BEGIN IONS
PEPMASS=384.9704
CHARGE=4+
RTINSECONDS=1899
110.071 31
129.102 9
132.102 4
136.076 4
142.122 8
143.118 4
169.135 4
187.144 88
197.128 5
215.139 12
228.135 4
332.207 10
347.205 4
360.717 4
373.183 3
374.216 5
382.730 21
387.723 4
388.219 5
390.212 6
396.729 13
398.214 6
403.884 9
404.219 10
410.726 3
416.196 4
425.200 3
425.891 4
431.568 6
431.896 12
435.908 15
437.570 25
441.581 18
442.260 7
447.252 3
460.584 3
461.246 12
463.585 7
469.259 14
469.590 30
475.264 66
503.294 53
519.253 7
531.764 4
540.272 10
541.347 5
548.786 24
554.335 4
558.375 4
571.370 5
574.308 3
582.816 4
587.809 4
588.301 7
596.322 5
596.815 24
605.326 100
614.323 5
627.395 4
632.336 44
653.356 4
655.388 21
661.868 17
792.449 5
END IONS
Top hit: ITILRGNHESRQI
Estimated confidence: medium, 80%
Alternatives: ITLIRGNHESRQI - very low, 10%
Interpreted peaks, taking the likeliest candidate:
immonium H: 110.071
y1: 132.102
a2: 187.144
b2-H2O: 197.128
b2: 215.139
int ESR: 373.183
y10^3: 403.884
y10^3 isotope: 404.219
y11^3: 441.581
b12^3: 469.259
y12^3: 475.264
y4: 503.294
y9-NH3^2: 540.272
y9^2: 548.786
y10-H2O^2: 596.322
y10-NH3^2: 596.815
y10^2: 605.326
y5-H2O: 614.323
y5: 632.336
y11-NH3^2: 653.356
y11^2: 661.868

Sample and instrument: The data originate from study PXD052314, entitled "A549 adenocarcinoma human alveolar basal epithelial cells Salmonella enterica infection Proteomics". Species listed for the study: Escherichia coli and Homo sapiens. Experimental condition: strain: A549; material: cells. Protease digestion: not performed. Instrument and fragmentation method: Orbitrap Exploris 480, HCD.